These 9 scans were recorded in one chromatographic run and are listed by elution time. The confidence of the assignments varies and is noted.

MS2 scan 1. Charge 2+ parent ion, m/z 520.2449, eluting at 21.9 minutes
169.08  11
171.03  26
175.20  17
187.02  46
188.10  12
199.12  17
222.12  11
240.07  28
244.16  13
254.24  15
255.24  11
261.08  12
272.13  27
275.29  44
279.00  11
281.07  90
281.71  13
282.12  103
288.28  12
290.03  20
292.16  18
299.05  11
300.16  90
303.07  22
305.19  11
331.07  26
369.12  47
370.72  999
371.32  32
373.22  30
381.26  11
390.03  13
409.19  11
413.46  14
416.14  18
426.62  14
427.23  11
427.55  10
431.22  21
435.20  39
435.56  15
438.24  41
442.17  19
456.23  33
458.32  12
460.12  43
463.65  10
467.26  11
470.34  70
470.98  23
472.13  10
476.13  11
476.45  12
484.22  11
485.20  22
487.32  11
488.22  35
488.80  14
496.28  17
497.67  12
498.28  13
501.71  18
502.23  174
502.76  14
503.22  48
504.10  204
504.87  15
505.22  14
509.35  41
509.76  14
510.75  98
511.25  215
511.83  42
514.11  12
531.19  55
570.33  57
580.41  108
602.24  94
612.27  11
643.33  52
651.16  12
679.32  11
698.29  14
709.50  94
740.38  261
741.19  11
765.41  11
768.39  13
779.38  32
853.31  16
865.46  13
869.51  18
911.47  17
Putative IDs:
1. [Formyl]-AAC[Carbamidomethyl]EAAYKK | 85%
2. something unlisted | 15%
Annotated peaks:
b2: 171.03
y2: 275.29
a3: 303.07
b3: 331.07
y7^2: 435.20
y3: 438.24
b4: 460.12
y4: 509.35
prec-H2O^2: 511.25
b5: 531.19
y5: 580.41
b6: 602.24
y6: 709.50

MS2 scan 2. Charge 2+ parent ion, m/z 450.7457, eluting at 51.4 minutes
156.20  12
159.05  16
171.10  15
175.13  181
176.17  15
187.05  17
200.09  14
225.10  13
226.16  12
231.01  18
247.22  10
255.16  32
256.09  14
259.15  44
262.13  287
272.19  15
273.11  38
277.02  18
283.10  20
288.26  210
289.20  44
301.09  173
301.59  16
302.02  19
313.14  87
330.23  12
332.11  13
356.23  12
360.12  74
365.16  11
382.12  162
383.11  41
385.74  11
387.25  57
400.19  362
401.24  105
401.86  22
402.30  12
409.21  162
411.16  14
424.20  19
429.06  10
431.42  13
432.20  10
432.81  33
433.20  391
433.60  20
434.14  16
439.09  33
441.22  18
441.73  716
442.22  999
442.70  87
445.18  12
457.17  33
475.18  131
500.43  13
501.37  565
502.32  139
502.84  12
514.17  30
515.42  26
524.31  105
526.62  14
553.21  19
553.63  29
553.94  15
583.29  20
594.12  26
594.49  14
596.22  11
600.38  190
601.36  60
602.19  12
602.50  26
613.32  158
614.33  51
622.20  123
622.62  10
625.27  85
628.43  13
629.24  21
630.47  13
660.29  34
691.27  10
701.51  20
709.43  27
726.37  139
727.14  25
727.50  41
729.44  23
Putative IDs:
1. [Formyl]-GNTVNVIR | 90%
Annotated peaks:
y1: 175.13
a3: 273.11
b3-H2O: 283.10
y2: 288.26
b3: 301.09
b4-H2O: 382.12
y3: 387.25
b4: 400.19
b4 isotope: 401.24
prec-H2O^2: 442.22
y4: 501.37
y4 isotope: 502.32
b5: 514.17
y5-NH3: 583.29
y5: 600.38
y5 isotope: 601.36
b6: 613.32
b6 isotope: 614.33
y6: 701.51
b7-NH3: 709.43
b7: 726.37

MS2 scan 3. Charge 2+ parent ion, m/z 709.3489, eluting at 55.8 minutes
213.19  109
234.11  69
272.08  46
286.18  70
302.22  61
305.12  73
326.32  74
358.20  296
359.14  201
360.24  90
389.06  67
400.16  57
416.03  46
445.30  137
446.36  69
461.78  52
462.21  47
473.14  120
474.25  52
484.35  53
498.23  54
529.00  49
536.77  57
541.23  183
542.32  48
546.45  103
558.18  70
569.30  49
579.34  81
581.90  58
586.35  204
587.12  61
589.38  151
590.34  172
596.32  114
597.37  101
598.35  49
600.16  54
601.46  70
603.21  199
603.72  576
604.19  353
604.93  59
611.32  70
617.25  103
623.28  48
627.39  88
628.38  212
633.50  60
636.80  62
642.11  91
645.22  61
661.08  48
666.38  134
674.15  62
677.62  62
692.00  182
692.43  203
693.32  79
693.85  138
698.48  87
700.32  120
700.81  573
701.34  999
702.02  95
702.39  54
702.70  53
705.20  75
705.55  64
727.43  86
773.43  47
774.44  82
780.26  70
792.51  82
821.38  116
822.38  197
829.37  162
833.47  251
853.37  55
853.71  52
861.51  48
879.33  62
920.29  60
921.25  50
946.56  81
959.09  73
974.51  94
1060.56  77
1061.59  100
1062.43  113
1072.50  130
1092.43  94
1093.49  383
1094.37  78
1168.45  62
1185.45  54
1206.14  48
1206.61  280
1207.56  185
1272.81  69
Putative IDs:
1. VIIGDVDC[Carbamidomethyl]TSPGGK | 70%
2. something unlisted | 30%
Annotated peaks:
b2: 213.19
b3: 326.32
y4: 358.20
y5: 445.30
b5: 498.23
y6: 546.45
a6: 569.30
b6-H2O: 579.34
y12^2: 603.72
prec-H2O^2: 700.81
y8: 821.38
y9: 920.29
b10: 1060.56
y11: 1092.43

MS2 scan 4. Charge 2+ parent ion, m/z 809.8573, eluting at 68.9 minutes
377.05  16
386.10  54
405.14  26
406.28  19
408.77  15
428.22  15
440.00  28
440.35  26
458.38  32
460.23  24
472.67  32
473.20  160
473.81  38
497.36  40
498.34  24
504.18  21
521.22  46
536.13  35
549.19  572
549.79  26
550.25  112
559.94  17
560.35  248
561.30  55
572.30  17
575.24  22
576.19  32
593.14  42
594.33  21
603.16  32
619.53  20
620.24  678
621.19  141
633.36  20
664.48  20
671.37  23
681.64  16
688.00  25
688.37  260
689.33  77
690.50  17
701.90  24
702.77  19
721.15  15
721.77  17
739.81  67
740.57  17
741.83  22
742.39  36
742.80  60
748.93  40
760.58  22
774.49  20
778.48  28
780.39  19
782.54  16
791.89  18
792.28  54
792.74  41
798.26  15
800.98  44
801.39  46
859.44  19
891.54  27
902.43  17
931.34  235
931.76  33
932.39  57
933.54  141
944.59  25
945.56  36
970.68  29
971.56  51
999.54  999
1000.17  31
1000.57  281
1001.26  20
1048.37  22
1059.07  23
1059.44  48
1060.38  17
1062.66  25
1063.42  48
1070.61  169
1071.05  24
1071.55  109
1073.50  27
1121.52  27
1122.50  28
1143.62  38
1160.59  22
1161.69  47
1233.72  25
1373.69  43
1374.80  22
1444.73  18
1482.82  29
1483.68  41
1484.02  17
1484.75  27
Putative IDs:
1. C[Pyro-carbamidomethyl]AGNYAPDVQPSSAAK | 35%
2. something unlisted | 65%
Annotated peaks:
b4: 386.10
a5: 521.22
b5: 549.19
y6: 560.35
y6 isotope: 561.30
b6-NH3: 603.16
b6: 620.24
b6 isotope: 621.19
y7-NH3: 671.37
y7: 688.37
b9: 931.34
y10: 999.54
b10: 1059.44
b10 isotope: 1060.38
y11: 1070.61
y12: 1233.72

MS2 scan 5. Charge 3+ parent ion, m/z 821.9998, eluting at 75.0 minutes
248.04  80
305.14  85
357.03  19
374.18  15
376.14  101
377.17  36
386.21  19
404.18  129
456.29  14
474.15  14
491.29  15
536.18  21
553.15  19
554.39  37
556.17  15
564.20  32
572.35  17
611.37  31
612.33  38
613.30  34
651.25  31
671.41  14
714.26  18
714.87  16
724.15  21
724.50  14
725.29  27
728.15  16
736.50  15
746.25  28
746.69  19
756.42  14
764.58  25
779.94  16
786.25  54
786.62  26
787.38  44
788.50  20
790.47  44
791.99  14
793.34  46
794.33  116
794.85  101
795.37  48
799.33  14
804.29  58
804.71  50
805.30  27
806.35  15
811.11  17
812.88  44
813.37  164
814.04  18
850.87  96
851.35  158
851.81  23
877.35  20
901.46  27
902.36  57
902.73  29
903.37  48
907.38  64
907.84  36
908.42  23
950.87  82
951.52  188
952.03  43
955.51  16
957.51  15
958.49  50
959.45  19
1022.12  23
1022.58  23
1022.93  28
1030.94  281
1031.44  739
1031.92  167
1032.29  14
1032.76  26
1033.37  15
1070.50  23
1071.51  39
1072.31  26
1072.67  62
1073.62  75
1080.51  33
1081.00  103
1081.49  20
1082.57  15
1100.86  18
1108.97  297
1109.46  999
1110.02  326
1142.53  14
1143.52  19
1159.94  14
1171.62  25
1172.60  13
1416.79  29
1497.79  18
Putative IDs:
1. SC[Carbamidomethyl]GVC[Carbamidomethyl]SIIC[Carbamidomethyl]SDRDESC[Carbamidomethyl]SSWAK | 99%
Annotated peaks:
b2: 248.04
b3: 305.14
a4: 376.14
y3 or b4: 404.18
b5: 564.20
b11-H2O^2: 611.37
b6: 651.25
b7-H2O: 746.25
y13^2: 794.33
y14^2: 851.35
b8: 877.35
y15^2: 907.38
y16^2: 950.87
y17^2 or b18^2: 1030.94
y18^2: 1080.51
y19^2: 1109.46

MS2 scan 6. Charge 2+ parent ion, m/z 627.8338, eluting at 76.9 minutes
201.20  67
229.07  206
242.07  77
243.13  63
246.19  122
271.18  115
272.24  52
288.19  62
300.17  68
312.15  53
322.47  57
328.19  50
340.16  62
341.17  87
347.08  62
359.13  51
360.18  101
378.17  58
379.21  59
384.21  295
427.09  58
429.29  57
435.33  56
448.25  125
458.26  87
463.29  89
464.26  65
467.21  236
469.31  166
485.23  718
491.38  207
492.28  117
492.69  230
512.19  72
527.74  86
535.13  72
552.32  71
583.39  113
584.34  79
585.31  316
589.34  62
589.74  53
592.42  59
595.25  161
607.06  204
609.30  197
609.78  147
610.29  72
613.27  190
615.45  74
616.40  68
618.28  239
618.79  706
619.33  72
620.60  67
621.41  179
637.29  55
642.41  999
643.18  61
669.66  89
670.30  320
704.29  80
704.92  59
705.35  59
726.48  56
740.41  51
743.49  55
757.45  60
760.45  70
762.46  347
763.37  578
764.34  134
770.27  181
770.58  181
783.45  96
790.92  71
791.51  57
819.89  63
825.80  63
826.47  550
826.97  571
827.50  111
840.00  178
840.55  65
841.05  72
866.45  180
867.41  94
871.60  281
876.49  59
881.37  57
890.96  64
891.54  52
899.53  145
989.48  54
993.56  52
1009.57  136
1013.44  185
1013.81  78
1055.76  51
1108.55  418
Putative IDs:
1. [Formyl]-IELTQGPNQVK | 90%
Annotated peaks:
y2-NH3: 229.07
y2: 246.19
b2: 271.18
b3: 384.21
b4-H2O: 467.21
b4: 485.23
y9^2: 492.69
y5: 585.31
b5-H2O: 595.25
b5: 613.27
prec-H2O^2: 618.79
y6: 642.41
b6: 670.30
y7: 770.27
b8: 881.37
b9: 1009.57
b10: 1108.55

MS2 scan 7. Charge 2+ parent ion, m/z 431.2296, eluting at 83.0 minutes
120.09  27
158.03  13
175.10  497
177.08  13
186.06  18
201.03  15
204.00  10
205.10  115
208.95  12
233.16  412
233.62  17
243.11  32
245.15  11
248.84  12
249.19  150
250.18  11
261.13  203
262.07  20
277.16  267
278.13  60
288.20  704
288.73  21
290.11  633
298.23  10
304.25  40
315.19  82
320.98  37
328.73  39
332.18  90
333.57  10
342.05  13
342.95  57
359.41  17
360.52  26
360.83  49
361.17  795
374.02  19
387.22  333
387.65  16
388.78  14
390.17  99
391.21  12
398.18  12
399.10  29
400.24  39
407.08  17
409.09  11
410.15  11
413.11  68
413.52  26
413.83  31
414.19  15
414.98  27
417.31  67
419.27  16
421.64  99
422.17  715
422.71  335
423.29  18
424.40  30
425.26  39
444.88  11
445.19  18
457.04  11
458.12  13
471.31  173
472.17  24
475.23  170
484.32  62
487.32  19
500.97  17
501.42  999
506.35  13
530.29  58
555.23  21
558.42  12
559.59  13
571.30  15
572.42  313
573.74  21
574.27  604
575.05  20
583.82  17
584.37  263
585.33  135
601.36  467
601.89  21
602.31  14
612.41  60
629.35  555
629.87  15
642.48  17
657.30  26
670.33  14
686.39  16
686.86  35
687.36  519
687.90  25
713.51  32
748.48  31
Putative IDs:
1. [Formyl]-GFGANVLR | 90%
Annotated peaks:
Imm-F: 120.09
y1: 175.10
a2: 205.10
b2: 233.16
y2: 288.20
b3: 290.11
y6^2: 315.19
b4: 361.17
y3: 387.22
prec-H2O^2: 422.17
b5: 475.23
y4-NH3: 484.32
y4: 501.42
y5: 572.42
b6: 574.27
y6-NH3: 612.41
y6: 629.35
b7: 687.36

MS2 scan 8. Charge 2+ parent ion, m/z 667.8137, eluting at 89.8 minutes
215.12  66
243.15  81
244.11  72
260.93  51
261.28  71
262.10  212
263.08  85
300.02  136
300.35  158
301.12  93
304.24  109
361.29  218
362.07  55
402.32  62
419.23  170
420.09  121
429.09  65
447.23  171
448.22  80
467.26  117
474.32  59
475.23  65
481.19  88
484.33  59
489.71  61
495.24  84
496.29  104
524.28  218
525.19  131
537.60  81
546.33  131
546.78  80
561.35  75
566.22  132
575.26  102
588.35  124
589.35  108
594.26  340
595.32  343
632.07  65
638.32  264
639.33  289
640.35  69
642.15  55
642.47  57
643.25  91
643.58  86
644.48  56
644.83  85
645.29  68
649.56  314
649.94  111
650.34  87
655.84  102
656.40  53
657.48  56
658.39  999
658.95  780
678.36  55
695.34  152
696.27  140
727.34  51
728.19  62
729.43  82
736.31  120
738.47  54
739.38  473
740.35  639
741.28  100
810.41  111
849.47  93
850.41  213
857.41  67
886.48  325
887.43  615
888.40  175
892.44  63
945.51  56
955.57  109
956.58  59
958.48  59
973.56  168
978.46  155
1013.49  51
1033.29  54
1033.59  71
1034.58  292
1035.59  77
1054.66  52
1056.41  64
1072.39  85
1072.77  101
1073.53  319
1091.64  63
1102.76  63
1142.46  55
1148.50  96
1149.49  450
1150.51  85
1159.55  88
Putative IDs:
1. ALDFFTN[Deamidated]GYER with an M+1 precursor | 80%
2. ALDFFTNGYER with an M+2 precursor | 10%
The extra dalton could be deamidation or an isotope peak.
Annotated peaks for the leading candidate:
y2: 304.24
a4: 419.23
b4: 447.23
y3: 467.26
y4: 524.28
y9^2: 575.26
b5: 594.26
y5: 639.33
y5 isotope: 640.35
prec-H2O^2: 658.39
b6: 695.34
y6: 740.35
y6 isotope: 741.28
b7: 810.41
b8-H2O: 849.47
b8-NH3: 850.41
y7: 887.43
y7 isotope: 888.40
b9-NH3: 1013.49
y8: 1034.58
y8 isotope: 1035.59
b10-NH3: 1142.46
y9: 1149.49
y9 isotope: 1150.51
b10: 1159.55

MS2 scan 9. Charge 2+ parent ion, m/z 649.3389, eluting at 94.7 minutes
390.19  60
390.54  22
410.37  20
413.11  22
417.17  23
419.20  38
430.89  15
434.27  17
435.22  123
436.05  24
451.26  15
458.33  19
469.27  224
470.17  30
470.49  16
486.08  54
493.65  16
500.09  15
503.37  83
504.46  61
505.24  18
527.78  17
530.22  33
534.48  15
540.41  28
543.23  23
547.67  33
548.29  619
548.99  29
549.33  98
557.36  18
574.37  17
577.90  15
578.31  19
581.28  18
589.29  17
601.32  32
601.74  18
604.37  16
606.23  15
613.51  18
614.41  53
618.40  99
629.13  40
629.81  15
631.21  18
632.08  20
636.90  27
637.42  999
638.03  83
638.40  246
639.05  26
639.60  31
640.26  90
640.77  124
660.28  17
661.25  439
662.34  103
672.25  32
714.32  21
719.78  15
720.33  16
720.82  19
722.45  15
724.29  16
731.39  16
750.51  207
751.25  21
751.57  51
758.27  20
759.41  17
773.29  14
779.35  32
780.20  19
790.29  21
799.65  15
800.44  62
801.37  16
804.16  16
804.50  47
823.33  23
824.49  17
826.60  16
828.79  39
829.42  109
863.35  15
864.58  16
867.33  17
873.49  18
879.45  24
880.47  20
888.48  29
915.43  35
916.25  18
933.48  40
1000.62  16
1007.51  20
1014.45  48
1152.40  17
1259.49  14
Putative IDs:
1. [Formyl]-YNELLPAPPGAK | 40%
2. something unlisted | 60%
Annotated peaks:
b3-H2O: 417.17
b3: 435.22
b3 isotope: 436.05
y5: 469.27
y5 isotope: 470.17
b4-H2O: 530.22
y6: 540.41
b4: 548.29
y7: 637.42
prec-H2O^2: 640.26
b5: 661.25
b5 isotope: 662.34
y8: 750.51
b6: 758.27
b7: 829.42

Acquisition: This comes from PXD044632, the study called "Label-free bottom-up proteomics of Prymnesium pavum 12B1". The specimen is from Prymnesium parvum. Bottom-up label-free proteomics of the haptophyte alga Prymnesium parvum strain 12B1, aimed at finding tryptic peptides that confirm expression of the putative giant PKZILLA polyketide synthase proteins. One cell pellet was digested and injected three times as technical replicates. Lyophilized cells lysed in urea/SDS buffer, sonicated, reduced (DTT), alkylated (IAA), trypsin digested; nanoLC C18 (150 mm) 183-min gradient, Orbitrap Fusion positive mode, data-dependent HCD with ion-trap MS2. Conditions of this sample: strain: 12B1; material: lyophilized cell pellet; extract: tryptic peptides (urea/SDS lysate). The proteins had been digested by trypsin. Mass spectrometer: Orbitrap Fusion. Fragmentation method: CID. MS2 resolution: low (0.5 m/z tolerance).